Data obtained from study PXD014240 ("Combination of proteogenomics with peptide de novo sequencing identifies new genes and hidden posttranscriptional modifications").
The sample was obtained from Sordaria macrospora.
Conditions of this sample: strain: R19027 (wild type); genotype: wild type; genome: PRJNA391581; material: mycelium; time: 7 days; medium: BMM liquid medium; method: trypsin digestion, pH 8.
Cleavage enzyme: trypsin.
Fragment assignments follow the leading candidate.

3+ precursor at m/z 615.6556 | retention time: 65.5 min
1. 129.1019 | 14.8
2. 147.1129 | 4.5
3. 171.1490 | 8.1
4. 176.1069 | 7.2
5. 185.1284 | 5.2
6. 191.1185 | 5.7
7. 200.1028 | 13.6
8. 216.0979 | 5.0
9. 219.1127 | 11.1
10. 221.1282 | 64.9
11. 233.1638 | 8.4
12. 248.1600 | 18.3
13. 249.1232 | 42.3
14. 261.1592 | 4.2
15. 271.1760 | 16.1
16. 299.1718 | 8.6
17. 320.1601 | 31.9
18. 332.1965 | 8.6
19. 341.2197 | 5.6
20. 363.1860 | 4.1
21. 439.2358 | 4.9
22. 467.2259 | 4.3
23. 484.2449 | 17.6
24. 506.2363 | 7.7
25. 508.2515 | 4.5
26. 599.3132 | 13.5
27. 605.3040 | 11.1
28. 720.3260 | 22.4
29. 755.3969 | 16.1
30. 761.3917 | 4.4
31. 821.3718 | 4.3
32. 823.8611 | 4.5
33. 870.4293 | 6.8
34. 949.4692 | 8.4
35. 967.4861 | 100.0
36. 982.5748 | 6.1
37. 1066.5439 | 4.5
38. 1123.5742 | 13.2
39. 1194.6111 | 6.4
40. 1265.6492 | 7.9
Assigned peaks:
129.10  y1-H2O
147.11  y1
185.13  int. IA
191.12  int. FA-CO
200.10  int. AAG
219.11  int. FA
221.13  a2
233.16  int. FI-CO
248.16  y2
249.12  b2
261.16  int. FI
299.17  int. AAGV
320.16  b3
332.20  int. AFI
363.19  y3
439.24  a4
467.23  b4
484.24  y9^2
506.24  int. PDGVH
599.31  y5
605.30  int. PDGVHV
755.40  y7
761.39  b8-H2O
870.43  y8
949.47  y9-H2O
967.49  y9
1066.54  y10
1123.57  y11
1194.61  y12
1265.65  y13
Matches:
- TFAFIAAGVPDGVHVDTK - 0.99
Share of listed intensity explained: 85%
Bond coverage: 14 of 17
From protein: SMP-30/Gluconolactonase/LRE-like region domain-containing protein (SMACR_06848, A0A8S8ZPJ0)
Measured neutral mass: 1843.945 Da
Order not fixed by the main ion series: T1-F2, G12-V13, H14-V15